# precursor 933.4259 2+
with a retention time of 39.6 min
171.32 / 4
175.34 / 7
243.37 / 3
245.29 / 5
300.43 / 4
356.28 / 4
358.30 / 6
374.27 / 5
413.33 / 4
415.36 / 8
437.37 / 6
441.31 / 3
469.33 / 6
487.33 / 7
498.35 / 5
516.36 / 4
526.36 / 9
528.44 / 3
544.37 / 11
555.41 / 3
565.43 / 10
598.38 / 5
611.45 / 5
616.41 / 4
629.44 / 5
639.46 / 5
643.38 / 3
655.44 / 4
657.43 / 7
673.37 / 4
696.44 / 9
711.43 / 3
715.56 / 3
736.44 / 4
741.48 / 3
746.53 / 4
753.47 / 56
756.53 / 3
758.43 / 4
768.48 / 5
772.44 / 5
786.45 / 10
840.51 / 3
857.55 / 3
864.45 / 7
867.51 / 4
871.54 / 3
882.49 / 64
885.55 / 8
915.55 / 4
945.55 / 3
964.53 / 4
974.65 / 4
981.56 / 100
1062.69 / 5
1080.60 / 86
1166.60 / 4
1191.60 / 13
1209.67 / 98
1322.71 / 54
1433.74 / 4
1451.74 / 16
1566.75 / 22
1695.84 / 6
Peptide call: GLEDELEVVEGMQFDR (0.90)
Modified residues: none; Elemental formula: C79H124N20O30S; Calculated mass: 1864.8513 Da; Explained intensity: 84%; Stretches of unproven order: G1-L2, F14-D15
Assignments: 171.32 b2, 175.34 y1, 415.36 b4, 437.37 y3, 516.36 a5, 526.36 b5-18, 544.37 b5, 565.43 y4, 629.44 a6, 639.46 b6-18, 657.43 b6, 696.44 y5, 736.44 y6-17, 753.47 y6, 758.43 a7, 768.48 b7-18, 786.45 b7, 857.55 a8, 864.45 y7-18, 867.51 b8-18, 882.49 y7, 885.55 b8, 964.53 y8-17, 981.56 y8, 1062.69 y9-18, 1080.60 y9, 1191.60 y10-18, 1209.67 y10, 1322.71 y11, 1433.74 y12-18, 1451.74 y12, 1566.75 y13, 1695.84 y14

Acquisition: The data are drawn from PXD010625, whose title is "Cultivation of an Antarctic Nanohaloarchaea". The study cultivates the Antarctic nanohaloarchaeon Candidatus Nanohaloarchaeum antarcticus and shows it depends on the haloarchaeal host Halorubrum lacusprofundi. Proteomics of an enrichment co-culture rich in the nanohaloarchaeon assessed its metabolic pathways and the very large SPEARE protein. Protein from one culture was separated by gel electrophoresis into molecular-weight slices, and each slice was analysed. The peptides come from proteins digested with trypsin. The mass spectrometer used for acquisition was Orbitrap Fusion Lumos. Low-resolution MS/MS; allow 0.5 m/z on fragment masses.